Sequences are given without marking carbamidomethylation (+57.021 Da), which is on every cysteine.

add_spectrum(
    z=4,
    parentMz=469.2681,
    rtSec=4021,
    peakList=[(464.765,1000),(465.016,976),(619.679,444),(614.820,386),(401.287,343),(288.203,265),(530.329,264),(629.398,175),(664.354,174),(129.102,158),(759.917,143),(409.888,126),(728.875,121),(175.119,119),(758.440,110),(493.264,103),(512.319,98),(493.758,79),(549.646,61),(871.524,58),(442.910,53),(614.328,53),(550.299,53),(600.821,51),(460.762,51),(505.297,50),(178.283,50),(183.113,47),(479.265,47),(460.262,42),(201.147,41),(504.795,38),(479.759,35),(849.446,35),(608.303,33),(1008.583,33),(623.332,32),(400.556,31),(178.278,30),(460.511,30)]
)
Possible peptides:
  QVKPGDQLHLEVEIIR 0.99
Chemical formula: C83H140N24O25
Monoisotopic mass: 1873.0421 Da
Precursor error: +0.6 ppm
Matched intensity: 79%
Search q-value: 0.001
Organism: Bacillus subtilis
Measured neutral mass: 1873.043 Da
Stretches of unproven order: Q1-V2, P4-L8
Fragment matches: y1 +R (175.119), y2 +I (288.203), y3 +I (401.287), y3(2+) (201.147), y4 +E (530.329), y5 +V (629.398), y6 +E (758.440), y7 +L (871.524), y8 +H (1008.583), y8(2+) (504.795), y13(2+) (759.917), y14(3+) +K (549.646), b11(2+) (623.332), y4-18 (512.319), b6-17 (608.303), b8-17 (849.446), b9-18(2+) (493.264), b9-17(2+) (493.758), b10-17(2+) (550.299), b11-18(2+) (614.328), b11-17(2+) (614.820), b12-17(2+) (664.354), b13-17(2+) (728.875), precursor-18(4+) (464.765), precursor-17(4+) (465.016)

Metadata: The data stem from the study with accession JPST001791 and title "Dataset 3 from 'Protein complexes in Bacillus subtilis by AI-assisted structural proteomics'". Sample source (organism): Bacillus subtilis subsp. subtilis str. 168. Cells crosslinked in suspension with DSSO, lysed; soluble proteome fractionated by protein SEC into pools; tryptic digestion; crosslinked peptides enriched by SCX and separated by peptide SEC; Orbitrap Fusion Lumos or Q Exactive HF LC-MS/MS. Recorded for this sample: strain: 168; material: cells, soluble proteome; treatment: in-cell crosslinking with DSSO; extract: crosslinked peptides enriched by cation exchange and size exclusion chromatography. The protease used was trypsin. Instrument: Orbitrap Fusion Lumos.